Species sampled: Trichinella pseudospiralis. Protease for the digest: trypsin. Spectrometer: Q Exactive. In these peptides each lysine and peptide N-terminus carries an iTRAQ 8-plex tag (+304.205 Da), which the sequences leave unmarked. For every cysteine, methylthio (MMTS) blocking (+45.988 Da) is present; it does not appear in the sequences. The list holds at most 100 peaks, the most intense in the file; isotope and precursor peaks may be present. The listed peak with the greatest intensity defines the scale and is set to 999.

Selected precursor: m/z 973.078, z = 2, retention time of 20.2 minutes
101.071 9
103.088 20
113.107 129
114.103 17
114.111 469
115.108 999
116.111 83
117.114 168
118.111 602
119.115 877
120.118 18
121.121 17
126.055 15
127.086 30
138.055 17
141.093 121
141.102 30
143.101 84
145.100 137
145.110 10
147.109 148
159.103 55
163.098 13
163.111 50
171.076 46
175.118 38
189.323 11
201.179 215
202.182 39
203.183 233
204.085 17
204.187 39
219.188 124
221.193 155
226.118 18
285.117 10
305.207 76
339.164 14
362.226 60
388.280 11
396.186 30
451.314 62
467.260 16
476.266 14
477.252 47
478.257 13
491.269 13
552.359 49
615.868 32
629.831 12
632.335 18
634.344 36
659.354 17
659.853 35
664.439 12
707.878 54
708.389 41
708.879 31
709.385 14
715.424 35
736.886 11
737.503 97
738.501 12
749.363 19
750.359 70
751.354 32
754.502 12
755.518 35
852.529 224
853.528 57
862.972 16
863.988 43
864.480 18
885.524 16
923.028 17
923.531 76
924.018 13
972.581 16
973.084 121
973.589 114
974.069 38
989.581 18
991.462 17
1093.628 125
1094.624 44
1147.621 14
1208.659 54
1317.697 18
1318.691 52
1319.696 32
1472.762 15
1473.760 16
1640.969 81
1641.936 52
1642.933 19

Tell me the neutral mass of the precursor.
It comes to 1944.141 Da, via (m/z − 1.00728) × 2.

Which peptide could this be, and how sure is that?
KN[+0.9840]HAGIYTK
Chance of being right: 99%
Competing matches: none

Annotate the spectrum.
[(115.108, "tag reporter"), (119.115, "tag reporter"), (118.111, "tag reporter"), (114.111, "tag reporter"), (852.529, "b2+"), (117.114, "tag reporter"), (113.107, "tag reporter"), (1093.628, "y7+"), (737.503, "b1+"), (116.111, "tag reporter"), (305.207, "intact tag"), (451.314, "y1+"), (853.528, "b2+ 13C"), (1208.659, "y8+"), (552.359, "y2+"), (1094.624, "y7+ 13C"), (715.424, "y3+"), (615.868, "b6++"), (120.118, "tag reporter"), (989.581, "b3+"), (121.121, "tag reporter"), (114.103, "tag reporter"), (885.524, "y5+"), (738.501, "b1+ 13C")]

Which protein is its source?
Serine protease 30 (Tmprss15, A0A0V1F0K8), residues 897 to 905; number of other genes with the same peptide: 3.

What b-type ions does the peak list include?
b1, b2, b3 and b6.

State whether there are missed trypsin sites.
The missed-cleavage count is 1, with no cut after K1.

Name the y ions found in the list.
y1, y2, y3, y5, y7 and y8.